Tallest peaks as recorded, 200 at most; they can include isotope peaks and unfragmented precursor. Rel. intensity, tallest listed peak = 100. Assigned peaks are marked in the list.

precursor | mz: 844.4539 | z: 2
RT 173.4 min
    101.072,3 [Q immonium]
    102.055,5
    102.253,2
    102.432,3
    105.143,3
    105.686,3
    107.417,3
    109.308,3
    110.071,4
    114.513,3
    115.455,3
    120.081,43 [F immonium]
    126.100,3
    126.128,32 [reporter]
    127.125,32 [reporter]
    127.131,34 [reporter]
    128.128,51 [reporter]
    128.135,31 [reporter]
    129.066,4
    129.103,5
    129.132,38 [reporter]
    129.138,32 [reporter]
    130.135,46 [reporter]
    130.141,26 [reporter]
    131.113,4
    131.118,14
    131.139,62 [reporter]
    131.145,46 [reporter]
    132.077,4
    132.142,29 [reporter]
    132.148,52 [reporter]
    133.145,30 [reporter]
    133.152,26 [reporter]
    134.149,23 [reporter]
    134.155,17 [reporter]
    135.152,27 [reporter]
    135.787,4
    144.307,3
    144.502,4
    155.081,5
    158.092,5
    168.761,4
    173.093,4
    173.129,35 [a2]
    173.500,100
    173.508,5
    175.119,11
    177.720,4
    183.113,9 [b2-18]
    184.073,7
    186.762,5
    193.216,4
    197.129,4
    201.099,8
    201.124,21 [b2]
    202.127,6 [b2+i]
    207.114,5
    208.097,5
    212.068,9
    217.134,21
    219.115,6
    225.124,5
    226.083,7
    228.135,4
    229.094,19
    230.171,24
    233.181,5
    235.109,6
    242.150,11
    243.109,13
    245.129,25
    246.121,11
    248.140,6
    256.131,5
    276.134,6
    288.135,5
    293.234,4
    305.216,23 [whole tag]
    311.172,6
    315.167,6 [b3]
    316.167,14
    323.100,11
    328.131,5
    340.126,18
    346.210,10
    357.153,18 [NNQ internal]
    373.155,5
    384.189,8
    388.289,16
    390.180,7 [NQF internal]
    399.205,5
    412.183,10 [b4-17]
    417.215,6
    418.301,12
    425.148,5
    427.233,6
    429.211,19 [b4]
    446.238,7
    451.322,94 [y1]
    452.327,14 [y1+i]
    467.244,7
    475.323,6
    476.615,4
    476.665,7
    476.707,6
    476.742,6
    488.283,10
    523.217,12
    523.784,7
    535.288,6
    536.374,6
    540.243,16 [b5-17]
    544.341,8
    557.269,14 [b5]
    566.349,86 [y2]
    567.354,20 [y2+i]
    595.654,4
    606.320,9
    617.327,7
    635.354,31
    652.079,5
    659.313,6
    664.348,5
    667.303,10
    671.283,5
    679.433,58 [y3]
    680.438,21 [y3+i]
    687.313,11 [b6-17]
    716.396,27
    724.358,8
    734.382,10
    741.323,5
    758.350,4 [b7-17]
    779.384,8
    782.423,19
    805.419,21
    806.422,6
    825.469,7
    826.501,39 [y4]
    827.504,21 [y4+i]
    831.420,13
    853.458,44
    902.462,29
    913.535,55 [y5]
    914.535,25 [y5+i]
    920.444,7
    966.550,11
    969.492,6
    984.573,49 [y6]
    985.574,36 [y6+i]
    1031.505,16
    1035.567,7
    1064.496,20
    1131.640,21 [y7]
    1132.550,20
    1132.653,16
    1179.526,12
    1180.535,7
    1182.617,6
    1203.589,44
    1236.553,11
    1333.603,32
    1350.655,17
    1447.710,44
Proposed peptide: SLNNQFASFIDK(tmtpro) (0.99)
Modifications: a TMTpro tag on K12
Formula: C70[13C]7H119N17[15N]2O23
Calculated monoisotopic mass: 1686.8902 Da
Share of listed intensity explained: 54%
Bond coverage: 10 of 11
Residues whose order the peaks leave open: S1-L2

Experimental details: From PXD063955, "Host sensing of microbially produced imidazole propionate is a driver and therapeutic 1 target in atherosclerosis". The sample comes from Mus musculus. The proteins underwent trypsin digestion. Instrument: Orbitrap Fusion, HCD.